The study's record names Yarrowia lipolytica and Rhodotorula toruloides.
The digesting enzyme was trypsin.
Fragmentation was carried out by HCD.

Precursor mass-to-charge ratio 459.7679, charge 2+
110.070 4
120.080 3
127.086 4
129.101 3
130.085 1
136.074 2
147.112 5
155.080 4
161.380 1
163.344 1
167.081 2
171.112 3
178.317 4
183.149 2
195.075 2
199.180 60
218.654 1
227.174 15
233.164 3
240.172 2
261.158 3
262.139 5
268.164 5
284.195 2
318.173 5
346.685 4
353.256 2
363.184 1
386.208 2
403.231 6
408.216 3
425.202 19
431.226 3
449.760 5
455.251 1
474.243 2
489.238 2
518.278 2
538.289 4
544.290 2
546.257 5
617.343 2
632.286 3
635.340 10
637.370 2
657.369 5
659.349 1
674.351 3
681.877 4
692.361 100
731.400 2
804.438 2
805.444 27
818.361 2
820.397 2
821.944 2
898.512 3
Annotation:
mz,ion
692.361,y6
199.180,a2
805.444,y7
425.202,y3
227.174,b2
635.340,y5
403.231,y7^2
268.164,internal LGP
262.139,y2
147.112,y1
318.173,y5^2
155.080,internal GP
538.289,y4
346.685,y6^2
127.086,internal GP-28
674.351,y6-18
129.101,y1-18
431.226,internal GPIY
171.112,internal LG
284.195,b3
136.074,Y immonium
130.085,y1-17
Sequences that fit:
* LLGPIYDK	0.99
Precursor mass error: -1.1 ppm
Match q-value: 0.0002
Residues whose order the peaks leave open: none